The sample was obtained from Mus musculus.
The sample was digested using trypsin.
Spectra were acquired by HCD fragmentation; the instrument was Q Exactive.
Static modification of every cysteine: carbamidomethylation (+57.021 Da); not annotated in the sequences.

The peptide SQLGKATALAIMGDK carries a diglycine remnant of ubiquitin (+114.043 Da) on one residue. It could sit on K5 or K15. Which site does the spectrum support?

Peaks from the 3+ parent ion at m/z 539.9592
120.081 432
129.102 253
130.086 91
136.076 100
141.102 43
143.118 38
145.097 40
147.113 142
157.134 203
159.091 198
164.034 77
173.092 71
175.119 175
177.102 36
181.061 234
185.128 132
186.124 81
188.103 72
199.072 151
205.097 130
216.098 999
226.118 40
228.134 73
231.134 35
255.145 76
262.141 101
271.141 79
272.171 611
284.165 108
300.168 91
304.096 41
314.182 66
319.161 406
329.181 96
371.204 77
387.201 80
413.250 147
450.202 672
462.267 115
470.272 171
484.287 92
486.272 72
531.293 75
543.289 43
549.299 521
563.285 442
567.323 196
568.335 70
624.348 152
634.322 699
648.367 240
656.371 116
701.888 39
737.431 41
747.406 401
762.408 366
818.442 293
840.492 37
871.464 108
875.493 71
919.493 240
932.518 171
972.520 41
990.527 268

The modified site is K5, giving SQLGK[+114.0429]ATALAIMGDK. Agreement with y(4) at 450.202, y(5) at 563.285 and y(6) at 634.322 is found for K5 but not for K15.

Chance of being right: 0.99
Labelled peaks: 129.102 is y(1)-H2O; 130.086 is y(1)-NH3; 145.097 is int(AT-CO); 147.113 is y(1); 157.134 is int(AL-CO); 173.092 is int(AT); 185.128 is int(AL); 188.103 is a(2); 199.072 is b(2)-NH3; 216.098 is b(2); 262.141 is y(2); 272.171 is int(GK[+114.0429]-CO); 300.168 is int(GK[+114.0429]); 304.096 is int(MGD); 314.182 is int(K[+114.0429]A); 319.161 is y(3); 329.181 is b(3); 371.204 is int(GK[+114.0429]A); 413.250 is int(LGK[+114.0429]); 450.202 is y(4); 484.287 is int(LGK[+114.0429]A); 563.285 is y(5); 634.322 is y(6); 701.888 is y(13)²⁺; 747.406 is y(7); 818.442 is y(8); 871.464 is b(8); 919.493 is y(9); 972.520 is y(10)-H2O; 990.527 is y(10)